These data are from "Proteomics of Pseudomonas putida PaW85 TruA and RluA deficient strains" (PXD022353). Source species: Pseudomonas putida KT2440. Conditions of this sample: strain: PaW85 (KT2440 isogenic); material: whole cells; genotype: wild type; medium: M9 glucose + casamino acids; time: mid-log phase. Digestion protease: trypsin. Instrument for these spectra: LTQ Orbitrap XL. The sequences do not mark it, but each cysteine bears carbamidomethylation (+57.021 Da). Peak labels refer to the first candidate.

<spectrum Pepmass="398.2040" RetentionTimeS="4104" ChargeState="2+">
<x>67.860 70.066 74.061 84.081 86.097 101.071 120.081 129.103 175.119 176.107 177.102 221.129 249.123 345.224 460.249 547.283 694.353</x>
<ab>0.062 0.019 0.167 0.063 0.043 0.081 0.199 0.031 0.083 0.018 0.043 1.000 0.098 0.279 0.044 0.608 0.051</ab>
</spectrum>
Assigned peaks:
- a1, 74.061
- immonium L/I, 86.097
- immonium F, 120.081
- y1, 175.119
- a2, 221.129
- b2, 249.123
- y3, 345.224
- y4, 460.249
- y5, 547.283
- y6, 694.353
Likeliest peptide: TFSDGLR (prob. 99%)
Molecular formula: C34H54N10O12
Calculated monoisotopic mass: 794.3923 Da
Explained intensity: 89%
Cleavages seen: 5 of 6
Protein's organism: Pseudomonas putida
Neutral mass: 794.393 Da
Residues the ladder does not order: G5-L6